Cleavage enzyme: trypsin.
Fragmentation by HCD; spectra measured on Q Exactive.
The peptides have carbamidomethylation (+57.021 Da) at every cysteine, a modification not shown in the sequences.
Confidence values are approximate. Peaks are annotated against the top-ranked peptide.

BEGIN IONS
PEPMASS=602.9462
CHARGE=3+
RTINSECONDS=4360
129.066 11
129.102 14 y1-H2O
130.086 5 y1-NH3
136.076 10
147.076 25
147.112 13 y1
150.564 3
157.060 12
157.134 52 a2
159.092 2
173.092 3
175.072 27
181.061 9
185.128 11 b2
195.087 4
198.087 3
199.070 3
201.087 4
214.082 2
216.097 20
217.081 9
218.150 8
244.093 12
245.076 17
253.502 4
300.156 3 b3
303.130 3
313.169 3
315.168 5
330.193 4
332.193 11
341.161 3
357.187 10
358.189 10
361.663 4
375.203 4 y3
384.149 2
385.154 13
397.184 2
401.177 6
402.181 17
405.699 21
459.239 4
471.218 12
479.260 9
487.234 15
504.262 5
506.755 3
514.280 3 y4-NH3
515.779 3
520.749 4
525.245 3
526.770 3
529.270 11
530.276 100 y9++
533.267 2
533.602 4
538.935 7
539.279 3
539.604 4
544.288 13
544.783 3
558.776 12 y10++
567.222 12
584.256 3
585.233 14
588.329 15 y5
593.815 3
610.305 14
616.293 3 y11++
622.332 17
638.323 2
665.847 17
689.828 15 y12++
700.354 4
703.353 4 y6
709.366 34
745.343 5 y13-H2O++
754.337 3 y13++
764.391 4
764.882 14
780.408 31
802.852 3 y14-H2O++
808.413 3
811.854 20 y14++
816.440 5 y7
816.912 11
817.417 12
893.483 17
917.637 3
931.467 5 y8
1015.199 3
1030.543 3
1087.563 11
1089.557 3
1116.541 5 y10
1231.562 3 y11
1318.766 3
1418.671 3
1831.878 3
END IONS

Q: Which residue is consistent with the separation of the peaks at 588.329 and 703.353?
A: The interval measures 115.024 and matches aspartate (D), residue mass 115.027.

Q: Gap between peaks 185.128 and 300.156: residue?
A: The gap is 115.028, which matches aspartate (D), residue mass 115.027.

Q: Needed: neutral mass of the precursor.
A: Mass (neutral) 1805.817 Da, computed as (m/z − 1.00728) × 3.

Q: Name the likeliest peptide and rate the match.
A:
1. AIDEFDGQDLDGRPMK: very high, 99%
Likely interfering peptide: SSSQSSGVGHLGIMFNAK, charge 3, m/z 602.97; its peaks: b2 175.072, y2 218.150, y3 332.193, y4 479.260, y7 780.408, y9 1030.543, y10 1087.563